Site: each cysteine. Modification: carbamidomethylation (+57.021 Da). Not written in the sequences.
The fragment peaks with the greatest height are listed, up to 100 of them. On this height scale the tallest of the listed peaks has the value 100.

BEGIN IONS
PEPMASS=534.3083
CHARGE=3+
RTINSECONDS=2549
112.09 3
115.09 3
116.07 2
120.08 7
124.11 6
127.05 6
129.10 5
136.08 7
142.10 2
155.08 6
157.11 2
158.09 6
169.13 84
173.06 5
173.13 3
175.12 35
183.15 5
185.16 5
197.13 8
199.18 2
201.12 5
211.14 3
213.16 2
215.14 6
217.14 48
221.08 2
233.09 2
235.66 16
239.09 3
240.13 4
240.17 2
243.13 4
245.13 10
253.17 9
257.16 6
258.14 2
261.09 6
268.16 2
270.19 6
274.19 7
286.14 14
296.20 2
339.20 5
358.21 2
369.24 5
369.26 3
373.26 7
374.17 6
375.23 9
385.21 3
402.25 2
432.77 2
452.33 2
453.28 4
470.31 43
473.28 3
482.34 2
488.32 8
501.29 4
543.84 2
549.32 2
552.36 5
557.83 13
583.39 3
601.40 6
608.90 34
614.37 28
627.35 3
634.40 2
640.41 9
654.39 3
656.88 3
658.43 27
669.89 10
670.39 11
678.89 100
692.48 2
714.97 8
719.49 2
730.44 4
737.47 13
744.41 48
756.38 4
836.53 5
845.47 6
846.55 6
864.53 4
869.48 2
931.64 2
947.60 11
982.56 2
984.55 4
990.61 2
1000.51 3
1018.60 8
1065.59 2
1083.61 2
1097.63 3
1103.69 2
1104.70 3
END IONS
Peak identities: 112.09 -> R-NH3 immonium, 157.11 -> y1-H2O+, 158.09 -> y1-NH3+, 173.13 -> internal-TV-CO, 175.12 -> y1+, 197.13 -> internal-IT-H2O, 201.12 -> internal-TV, 215.14 -> internal-IT, 217.14 -> a2+, 233.09 -> internal-ME-CO, 235.66 -> y4-H2O++, 243.13 -> internal-EI, 245.13 -> b2+, 257.16 -> y2-NH3+, 261.09 -> internal-ME, 270.19 -> internal-IR, 274.19 -> y2+, 358.21 -> y3-NH3+, 374.17 -> b3+, 375.23 -> y3+, 470.31 -> y4-H2O+, 488.32 -> y4+, 501.29 -> y8++, 549.32 -> y9-NH3++, 557.83 -> y9++, 583.39 -> y5-H2O+, 601.40 -> y5+, 614.37 -> y10++, 669.89 -> y11-H2O++, 670.39 -> y11-H2O++ isotope, 678.89 -> y11++, 730.44 -> y6+, 744.41 -> y12++, 845.47 -> y7+, 984.55 -> y8-NH3+, 1000.51 -> b8+, 1097.63 -> y9-NH3+
Call: LMEIIRDELITVR - 0.99
Mods: none; Monoisotopic mass: 1599.9018 Da; Share of listed intensity explained: 55%; Bond coverage: 12 of 12; Source protein: DNA gyrase subunit A (gyrA, B6EN41); Position in protein: 503-515; Species: Aliivibrio salmonicida
Likely co-fragmented peptide: GDLVIRPLPGLPVVR, charge 3, m/z 534.34; its peaks: 173.06 -> b2+, 286.14 -> b3+, 373.26 -> y3+, 385.21 -> b4+, 640.41 -> y6+, 654.39 -> b6+, 737.47 -> y7+, 864.53 -> b8+, 947.60 -> y9+, 1018.60 -> b10+

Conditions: The specimen is from Aliivibrio salmonicida LFI1238. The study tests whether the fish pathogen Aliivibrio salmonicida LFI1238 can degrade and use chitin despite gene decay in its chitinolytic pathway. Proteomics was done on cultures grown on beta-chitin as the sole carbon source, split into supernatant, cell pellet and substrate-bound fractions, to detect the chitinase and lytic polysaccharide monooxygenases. Peptides were produced with trypsin as the protease. Precursors were fragmented using HCD; instrument: Q Exactive.